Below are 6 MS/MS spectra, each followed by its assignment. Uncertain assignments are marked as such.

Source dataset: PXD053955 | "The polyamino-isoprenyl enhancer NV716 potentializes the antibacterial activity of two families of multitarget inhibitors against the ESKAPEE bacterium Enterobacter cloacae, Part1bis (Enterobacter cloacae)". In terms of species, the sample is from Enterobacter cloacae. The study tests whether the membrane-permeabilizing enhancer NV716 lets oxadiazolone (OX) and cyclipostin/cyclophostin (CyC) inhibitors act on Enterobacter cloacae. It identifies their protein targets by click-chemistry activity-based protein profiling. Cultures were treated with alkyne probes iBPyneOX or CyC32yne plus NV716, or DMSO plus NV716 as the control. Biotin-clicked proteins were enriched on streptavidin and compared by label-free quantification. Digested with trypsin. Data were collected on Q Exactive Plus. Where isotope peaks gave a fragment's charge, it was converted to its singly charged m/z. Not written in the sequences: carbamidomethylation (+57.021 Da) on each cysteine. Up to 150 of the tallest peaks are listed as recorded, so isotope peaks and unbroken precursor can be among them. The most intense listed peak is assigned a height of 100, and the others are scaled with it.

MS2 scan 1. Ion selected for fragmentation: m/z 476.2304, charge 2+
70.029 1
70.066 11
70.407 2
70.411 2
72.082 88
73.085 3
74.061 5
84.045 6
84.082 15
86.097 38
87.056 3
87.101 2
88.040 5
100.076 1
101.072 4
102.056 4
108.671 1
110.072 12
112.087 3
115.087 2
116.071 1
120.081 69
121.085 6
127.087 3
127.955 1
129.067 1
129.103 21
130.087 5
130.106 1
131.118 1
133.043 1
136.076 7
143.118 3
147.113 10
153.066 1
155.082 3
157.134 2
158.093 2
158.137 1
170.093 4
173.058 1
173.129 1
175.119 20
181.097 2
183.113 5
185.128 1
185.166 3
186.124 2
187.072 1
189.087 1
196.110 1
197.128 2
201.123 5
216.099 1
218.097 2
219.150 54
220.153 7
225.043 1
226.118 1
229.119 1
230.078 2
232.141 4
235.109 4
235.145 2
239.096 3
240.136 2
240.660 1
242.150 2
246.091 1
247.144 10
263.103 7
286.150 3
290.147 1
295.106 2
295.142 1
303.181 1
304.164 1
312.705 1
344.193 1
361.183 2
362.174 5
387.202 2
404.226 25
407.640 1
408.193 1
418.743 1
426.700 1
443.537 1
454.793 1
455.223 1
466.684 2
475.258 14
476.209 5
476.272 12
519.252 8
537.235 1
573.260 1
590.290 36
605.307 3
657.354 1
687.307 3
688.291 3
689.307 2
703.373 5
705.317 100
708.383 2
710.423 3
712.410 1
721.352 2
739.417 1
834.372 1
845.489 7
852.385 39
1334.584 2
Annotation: 175.119 is y1 | 303.181 is y2 | 404.226 is y3 | 519.252 is y4 | 590.290 is y5 | 705.317 is y6 | 852.385 is y7 | 426.700 is y7^2 | 247.144 is b2 | 362.174 is b3 | 158.093 is y1-NH3 | 286.150 is y2-NH3 | 387.202 is y3-NH3 | 573.260 is y5-NH3 | 687.307 is y6-H2O | 688.291 is y6-NH3 | 834.372 is y7-H2O | 219.150 is a2 | 187.072 is internal DA | 235.109 is internal FD-CO | 263.103 is internal FD | 72.082 is imm(V) | 74.061 is imm(T) | 84.045 is imm(Q-NH3) | 88.040 is imm(D) | 101.072 is imm(Q) | 112.087 is imm(R-NH3) | 120.081 is imm(F) | 73.085 is imm(V)+i | 121.085 is imm(F)+i | 220.153 is a2+i
Putative peptide: VFDADTQR 98%
Modified residues: none; Molecular formula: C40H62N12O15; Backbone bonds with an ion: 7 of 7

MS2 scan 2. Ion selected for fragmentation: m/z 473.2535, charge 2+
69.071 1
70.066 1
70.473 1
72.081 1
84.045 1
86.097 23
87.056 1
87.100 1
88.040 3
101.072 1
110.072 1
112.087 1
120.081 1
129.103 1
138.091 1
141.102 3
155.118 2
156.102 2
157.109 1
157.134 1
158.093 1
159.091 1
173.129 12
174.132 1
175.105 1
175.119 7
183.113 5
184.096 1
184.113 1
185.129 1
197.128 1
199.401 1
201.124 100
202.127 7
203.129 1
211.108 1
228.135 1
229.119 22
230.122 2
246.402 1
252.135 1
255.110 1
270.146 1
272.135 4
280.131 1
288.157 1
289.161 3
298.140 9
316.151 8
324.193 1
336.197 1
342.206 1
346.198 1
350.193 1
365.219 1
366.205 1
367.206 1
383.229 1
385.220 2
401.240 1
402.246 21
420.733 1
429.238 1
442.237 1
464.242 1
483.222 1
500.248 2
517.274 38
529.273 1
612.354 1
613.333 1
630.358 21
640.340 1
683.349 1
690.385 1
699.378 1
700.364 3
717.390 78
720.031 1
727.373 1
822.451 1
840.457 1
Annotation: 175.119 is y1 | 289.161 is y2 | 402.246 is y3 | 517.274 is y4 | 630.358 is y5 | 717.390 is y6 | 229.119 is b2 | 316.151 is b3 | 429.238 is b4 | 157.109 is y1-H2O | 158.093 is y1-NH3 | 272.135 is y2-NH3 | 385.220 is y3-NH3 | 500.248 is y4-NH3 | 613.333 is y5-NH3 | 699.378 is y6-H2O | 700.364 is y6-NH3 | 350.193 is y6-H2O^2 | 211.108 is b2-H2O | 298.140 is b3-H2O | 88.040 is a1 | 201.124 is a2 | 288.157 is a3 | 401.240 is a4 | 228.135 is internal LN | 342.206 is internal IDL | 86.097 is imm(L/I) | 87.056 is imm(N) | 112.087 is imm(R-NH3) | 87.100 is imm(L/I)+i | 202.127 is a2+i | 203.129 is a2+2i | 230.122 is b2+i
Putative peptide: DLSIDLNR 98%
Modified residues: none; Molecular formula: C39H68N12O15; Backbone bonds with an ion: 6 of 7

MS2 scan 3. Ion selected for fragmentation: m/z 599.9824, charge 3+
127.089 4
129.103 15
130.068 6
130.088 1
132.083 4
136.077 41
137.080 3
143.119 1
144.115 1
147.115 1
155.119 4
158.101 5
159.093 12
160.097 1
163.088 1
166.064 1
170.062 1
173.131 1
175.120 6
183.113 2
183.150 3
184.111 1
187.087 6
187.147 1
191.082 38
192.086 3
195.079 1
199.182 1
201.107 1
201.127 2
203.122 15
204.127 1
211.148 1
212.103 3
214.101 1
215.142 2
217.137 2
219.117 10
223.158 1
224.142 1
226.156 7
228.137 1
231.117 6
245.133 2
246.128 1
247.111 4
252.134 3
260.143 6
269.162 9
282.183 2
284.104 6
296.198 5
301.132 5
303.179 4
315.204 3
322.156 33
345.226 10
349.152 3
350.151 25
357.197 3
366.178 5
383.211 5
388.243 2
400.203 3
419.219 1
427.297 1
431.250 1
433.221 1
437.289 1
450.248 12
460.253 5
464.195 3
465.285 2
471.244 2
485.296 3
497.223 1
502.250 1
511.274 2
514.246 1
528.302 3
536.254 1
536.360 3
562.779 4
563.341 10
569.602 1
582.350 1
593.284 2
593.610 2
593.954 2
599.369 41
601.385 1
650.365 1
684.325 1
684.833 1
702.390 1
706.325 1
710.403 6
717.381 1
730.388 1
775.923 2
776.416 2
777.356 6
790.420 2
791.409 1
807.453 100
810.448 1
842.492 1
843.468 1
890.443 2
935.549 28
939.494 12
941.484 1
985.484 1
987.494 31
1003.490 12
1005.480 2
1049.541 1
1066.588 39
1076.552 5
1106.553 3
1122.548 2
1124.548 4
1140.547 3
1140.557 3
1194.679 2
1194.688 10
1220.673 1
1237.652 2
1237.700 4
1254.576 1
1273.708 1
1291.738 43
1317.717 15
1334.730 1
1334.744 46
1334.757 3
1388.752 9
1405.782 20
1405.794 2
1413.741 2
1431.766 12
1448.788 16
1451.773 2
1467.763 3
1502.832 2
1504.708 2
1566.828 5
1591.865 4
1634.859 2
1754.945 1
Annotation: none made
Putative peptide: no reliable match

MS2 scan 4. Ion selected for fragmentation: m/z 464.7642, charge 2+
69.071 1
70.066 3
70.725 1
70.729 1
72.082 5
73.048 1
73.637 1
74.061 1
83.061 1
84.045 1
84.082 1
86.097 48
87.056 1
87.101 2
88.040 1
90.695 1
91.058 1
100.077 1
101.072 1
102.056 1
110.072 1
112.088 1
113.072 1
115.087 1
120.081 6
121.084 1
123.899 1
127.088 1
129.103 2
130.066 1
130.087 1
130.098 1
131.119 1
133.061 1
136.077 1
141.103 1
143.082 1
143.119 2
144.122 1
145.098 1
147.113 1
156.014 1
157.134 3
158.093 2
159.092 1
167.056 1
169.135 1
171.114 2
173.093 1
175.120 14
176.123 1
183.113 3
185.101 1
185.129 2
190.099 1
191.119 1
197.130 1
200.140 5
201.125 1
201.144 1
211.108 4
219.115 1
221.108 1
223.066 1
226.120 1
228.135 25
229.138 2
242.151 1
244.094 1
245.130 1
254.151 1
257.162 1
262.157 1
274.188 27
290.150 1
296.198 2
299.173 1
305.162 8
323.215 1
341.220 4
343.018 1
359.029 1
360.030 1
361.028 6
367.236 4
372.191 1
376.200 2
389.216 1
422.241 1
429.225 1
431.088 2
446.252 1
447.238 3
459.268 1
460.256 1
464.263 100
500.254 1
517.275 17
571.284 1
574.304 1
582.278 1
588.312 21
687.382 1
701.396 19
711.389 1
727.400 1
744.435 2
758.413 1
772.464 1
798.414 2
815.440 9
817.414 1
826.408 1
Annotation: 175.120 is y1 | 274.188 is y2 | 389.216 is y3 | 460.256 is y4 | 517.275 is y5 | 588.312 is y6 | 701.396 is y7 | 815.440 is y8 | 228.135 is b2 | 341.220 is b3 | 158.093 is y1-NH3 | 257.162 is y2-NH3 | 372.191 is y3-NH3 | 571.284 is y6-NH3 | 798.414 is y8-NH3 | 211.108 is b2-NH3 | 200.140 is a2 | 157.134 is internal LA-CO | 185.129 is internal LA | 242.151 is internal LAG | 244.094 is internal GAD | 299.173 is internal NLA | 72.082 is imm(V) | 86.097 is imm(L/I) | 87.056 is imm(N) | 88.040 is imm(D) | 112.088 is imm(R-NH3) | 87.101 is imm(L/I)+i | 176.123 is y1+i | 201.144 is a2+i | 229.138 is b2+i
Putative peptide: INLAGADVR 99%
Modified residues: none; Molecular formula: C39H69N13O13; Backbone bonds with an ion: 8 of 8

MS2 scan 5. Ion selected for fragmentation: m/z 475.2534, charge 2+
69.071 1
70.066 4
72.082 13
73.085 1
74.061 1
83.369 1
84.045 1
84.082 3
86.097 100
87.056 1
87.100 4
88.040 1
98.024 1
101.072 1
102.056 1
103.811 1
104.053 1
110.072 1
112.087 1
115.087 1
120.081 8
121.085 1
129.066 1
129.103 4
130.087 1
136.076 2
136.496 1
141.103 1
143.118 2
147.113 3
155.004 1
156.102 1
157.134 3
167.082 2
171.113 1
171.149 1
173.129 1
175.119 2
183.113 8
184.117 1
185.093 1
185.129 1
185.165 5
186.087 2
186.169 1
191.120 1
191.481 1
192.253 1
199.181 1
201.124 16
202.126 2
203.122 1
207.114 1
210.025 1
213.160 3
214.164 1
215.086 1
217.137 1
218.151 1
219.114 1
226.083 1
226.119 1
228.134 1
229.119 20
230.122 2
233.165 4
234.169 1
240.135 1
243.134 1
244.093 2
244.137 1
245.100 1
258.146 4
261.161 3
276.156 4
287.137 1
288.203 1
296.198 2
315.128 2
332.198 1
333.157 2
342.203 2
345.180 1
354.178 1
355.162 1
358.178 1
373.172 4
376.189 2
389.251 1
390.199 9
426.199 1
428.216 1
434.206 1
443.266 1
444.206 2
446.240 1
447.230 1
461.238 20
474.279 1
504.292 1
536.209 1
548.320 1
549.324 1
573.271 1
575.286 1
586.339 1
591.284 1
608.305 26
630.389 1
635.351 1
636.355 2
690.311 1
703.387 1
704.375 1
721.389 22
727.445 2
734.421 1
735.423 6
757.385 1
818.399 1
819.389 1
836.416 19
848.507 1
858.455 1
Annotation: 147.113 is y1 | 276.156 is y2 | 390.199 is y3 | 461.238 is y4 | 608.305 is y5 | 721.389 is y6 | 836.416 is y7 | 229.119 is b2 | 342.203 is b3 | 129.103 is y1-H2O | 130.087 is y1-NH3 | 258.146 is y2-H2O | 373.172 is y3-NH3 | 444.206 is y4-NH3 | 591.284 is y5-NH3 | 818.399 is y7-H2O | 819.389 is y7-NH3 | 201.124 is a2 | 186.087 is internal AN | 191.120 is internal FA-CO | 219.114 is internal FA | 226.083 is internal NE-H2O | 233.165 is internal LF-CO | 244.093 is internal NE | 261.161 is internal LF | 315.128 is internal ANE | 332.198 is internal LFA | 333.157 is internal FAN | 376.189 is internal DLF | 446.240 is internal LFAN | 447.230 is internal DLFA | 84.045 is imm(E-H2O) | 84.082 is imm(K-NH3) | 86.097 is imm(L/I) | 87.056 is imm(N) | 88.040 is imm(D) | 102.056 is imm(E) | 120.081 is imm(F) | 87.100 is imm(L/I)+i | 121.085 is imm(F)+i | 202.126 is a2+i | 230.122 is b2+i | 234.169 is internal LF-CO+i | 245.100 is internal NE+i
Putative peptide: LDLFANEK 99%
Modified residues: none; Molecular formula: C43H68N10O14; Backbone bonds with an ion: 7 of 7

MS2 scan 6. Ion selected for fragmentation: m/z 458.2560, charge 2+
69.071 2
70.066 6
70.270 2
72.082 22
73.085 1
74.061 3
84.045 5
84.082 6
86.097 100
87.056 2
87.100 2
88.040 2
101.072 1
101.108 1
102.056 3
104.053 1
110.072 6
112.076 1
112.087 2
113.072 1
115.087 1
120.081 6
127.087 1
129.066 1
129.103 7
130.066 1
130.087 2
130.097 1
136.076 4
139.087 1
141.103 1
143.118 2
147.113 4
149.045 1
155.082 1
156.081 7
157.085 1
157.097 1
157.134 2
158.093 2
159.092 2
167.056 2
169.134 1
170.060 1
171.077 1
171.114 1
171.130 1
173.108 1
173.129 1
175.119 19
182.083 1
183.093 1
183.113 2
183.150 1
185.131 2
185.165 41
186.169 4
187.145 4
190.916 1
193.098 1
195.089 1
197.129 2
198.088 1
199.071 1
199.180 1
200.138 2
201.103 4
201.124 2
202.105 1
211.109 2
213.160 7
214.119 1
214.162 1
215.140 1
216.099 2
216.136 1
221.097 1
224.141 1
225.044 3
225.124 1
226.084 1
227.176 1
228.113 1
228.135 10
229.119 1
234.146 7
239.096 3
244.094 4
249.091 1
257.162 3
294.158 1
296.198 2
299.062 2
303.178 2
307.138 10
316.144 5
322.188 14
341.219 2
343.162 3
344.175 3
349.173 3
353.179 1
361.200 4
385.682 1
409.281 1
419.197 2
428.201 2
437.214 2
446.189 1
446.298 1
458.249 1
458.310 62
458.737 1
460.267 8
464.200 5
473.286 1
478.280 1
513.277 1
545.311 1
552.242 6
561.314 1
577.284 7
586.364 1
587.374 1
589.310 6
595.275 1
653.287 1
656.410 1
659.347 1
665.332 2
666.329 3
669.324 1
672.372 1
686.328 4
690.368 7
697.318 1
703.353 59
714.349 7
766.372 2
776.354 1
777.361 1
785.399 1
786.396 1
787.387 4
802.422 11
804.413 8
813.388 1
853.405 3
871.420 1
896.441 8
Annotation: 175.119 is y1 | 361.200 is y2 | 460.267 is y3 | 589.310 is y4 | 703.353 is y5 | 802.422 is y6 | 213.160 is b2 | 158.093 is y1-NH3 | 344.175 is y2-NH3 | 686.328 is y5-NH3 | 785.399 is y6-NH3 | 185.165 is a2 | 201.124 is internal EV-CO | 211.109 is internal EV-H2O | 214.119 is internal VN | 216.099 is internal NE-CO | 226.084 is internal NE-H2O | 229.119 is internal EV | 244.094 is internal NE | 343.162 is internal VNE | 72.082 is imm(V) | 84.045 is imm(E-H2O) | 86.097 is imm(L/I) | 87.056 is imm(N) | 102.056 is imm(E) | 112.087 is imm(R-NH3) | 159.092 is imm(W) | 73.085 is imm(V)+i | 87.100 is imm(L/I)+i | 186.169 is a2+i | 214.162 is b2+i
Putative peptide: LVNEVWR 95%
Modified residues: none; Molecular formula: C42H66N12O11; Backbone bonds with an ion: 6 of 6